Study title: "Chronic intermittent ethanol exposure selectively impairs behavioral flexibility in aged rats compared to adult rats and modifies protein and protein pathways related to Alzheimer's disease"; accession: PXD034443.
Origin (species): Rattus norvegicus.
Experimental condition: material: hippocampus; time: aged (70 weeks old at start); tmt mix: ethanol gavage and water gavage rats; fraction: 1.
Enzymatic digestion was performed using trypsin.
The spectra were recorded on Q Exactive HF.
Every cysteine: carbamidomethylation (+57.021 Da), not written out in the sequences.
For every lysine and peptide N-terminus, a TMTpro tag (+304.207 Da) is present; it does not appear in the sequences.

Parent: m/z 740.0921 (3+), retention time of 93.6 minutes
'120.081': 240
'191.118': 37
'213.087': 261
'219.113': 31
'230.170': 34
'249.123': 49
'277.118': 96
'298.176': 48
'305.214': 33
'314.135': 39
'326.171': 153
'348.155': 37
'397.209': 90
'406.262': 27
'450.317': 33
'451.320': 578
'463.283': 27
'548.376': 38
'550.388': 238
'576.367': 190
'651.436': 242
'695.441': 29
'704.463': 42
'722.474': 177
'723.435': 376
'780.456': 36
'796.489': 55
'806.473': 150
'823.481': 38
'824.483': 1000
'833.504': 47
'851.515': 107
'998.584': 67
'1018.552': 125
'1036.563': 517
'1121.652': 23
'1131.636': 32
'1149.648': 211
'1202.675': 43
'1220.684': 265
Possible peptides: {"TGLFTPDLAFEATVK": "99%"}
PTMs: only the fixed ones | Theoretical neutral mass: 2217.2542 Da | Error: +0.1 ppm | Bonds covered: 13 of 14 | Measured neutral mass: 2217.254 Da | Stretches of unproven order: P6-D7
What each peak is:
'120.081': 240 imm(F)
'191.118': 37 internal AF-CO
'213.087': 261 internal PD
'219.113': 31 internal AF
'230.170': 34 n/a
'249.123': 49 internal FT
'277.118': 96 internal FE
'298.176': 48 n/a
'305.214': 33 cleaved tag
'314.135': 39 internal TPD
'326.171': 153 internal PDL
'348.155': 37 internal AFE
'397.209': 90 internal PDLA
'406.262': 27 b1
'450.317': 33 n/a
'451.320': 578 y1
'463.283': 27 b2
'548.376': 38 a3
'550.388': 238 y2
'576.367': 190 b3
'651.436': 242 y3
'695.441': 29 a4
'704.463': 42 y4-H2O
'722.474': 177 y4
'723.435': 376 b4
'780.456': 36 n/a
'796.489': 55 a5
'806.473': 150 b5-H2O
'823.481': 38 n/a
'824.483': 1000 b5
'833.504': 47 y5-H2O
'851.515': 107 y5
'998.584': 67 y6
'1018.552': 125 b7-H2O
'1036.563': 517 b7
'1121.652': 23 a8
'1131.636': 32 b8-H2O
'1149.648': 211 b8
'1202.675': 43 b9-H2O
'1220.684': 265 b9